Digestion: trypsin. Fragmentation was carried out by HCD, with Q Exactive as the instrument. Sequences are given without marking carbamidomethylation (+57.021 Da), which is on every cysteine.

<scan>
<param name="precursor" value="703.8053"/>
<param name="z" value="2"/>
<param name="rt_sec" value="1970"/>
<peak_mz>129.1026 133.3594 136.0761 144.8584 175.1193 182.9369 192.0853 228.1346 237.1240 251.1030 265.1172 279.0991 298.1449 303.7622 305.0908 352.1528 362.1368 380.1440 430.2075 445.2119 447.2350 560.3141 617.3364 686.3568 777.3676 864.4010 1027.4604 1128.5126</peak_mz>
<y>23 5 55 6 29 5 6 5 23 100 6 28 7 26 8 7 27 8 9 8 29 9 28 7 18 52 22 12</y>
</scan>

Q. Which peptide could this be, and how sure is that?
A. DYTYSCGIGSGAR
Confidence in the match: very high, 99%
Next best: -

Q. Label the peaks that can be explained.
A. immonium Y at 136.0761, y1 at 175.1193, internal GIG at 228.1346, internal YT-CO at 237.1240, a2 at 251.1030, internal YT at 265.1172, b2 at 279.0991, internal SCG at 305.0908, a3 at 352.1528, b3-H2O at 362.1368, b3 at 380.1440, y5-NH3 at 430.2075, y5 at 447.2350, y6 at 560.3141, y7 at 617.3364, y8 at 777.3676, y9 at 864.4010, y10 at 1027.4604, y11 at 1128.5126